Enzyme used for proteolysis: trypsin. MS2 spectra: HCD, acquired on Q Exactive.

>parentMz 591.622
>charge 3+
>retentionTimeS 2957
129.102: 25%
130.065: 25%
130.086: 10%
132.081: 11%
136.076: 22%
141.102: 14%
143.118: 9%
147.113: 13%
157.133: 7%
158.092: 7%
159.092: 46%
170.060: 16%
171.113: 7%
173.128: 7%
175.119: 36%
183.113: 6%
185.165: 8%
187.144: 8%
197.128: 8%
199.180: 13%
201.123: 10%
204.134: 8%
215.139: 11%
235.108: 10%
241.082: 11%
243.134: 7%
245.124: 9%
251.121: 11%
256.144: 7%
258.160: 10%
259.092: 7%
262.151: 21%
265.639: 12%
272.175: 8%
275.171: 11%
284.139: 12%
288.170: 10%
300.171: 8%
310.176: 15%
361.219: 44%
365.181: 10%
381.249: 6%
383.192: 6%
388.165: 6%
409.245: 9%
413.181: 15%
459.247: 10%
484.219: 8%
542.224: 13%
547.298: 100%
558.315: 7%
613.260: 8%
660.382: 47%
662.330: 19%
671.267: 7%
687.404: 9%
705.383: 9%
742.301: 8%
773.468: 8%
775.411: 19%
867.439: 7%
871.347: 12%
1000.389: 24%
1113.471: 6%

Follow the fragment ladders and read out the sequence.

The precursor ion (m/z 591.622, charge 3+) has a neutral mass of 1771.844 Da.

The y ions, taken from the C-terminus, build up from water plus a proton (19.018):
y1 175.119: +156.101 = R
y2 262.151: +87.032 = S
y3 361.219: +99.068 = V
y4 547.298: +186.079 = W
y5 660.382: +113.084 = L/I
y6 773.468: +113.086 = L/I
What remains between the final y ion and the whole peptide (MH+)? 999.38 = a gap, not read here

We read the b series from the N-terminus, starting from a proton (1.007):
b(n) 484.219: +483.212 = a gap, not read here
b(n) 613.260: +129.041 = E
b(n) 742.301: +129.041 = E
b(n) 871.347: +129.046 = E
b(n) 1000.389: +129.042 = E
b(n) 1113.471: +113.082 = L/I

Putting the steps together: [483.212 Da]EEEELLWVSR. This is not a full sequence. L stands for leucine or isoleucine, which have the same mass.

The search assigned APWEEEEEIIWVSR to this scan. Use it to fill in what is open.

APWE accounts for the 483.212 gap (calc. 483.212).
Total: 1771.842 Da calculated, 1771.844 Da from the precursor.

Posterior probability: 99%
Identified fragments: a2 (141.10); y1-NH3 (158.09); W immonium (159.09); y1 (175.12); EI-CO internal (215.14); EE-H2O internal (241.08); EI internal (243.13); y2-NH3 (245.12); PW-CO internal (256.14); EE internal (259.09); y2 (262.15); y4-NH3++ (265.64); IW-CO internal (272.18); PW internal (284.14); IW internal (300.17); y3 (361.22); PWE internal (413.18); b4 (484.22); PWEE internal (542.22); y4 (547.30); b5 (613.26); y5 (660.38); PWEEE internal (671.27); b6 (742.30); y6 (773.47); b7 (871.35); b8 (1000.39); b9 (1113.47)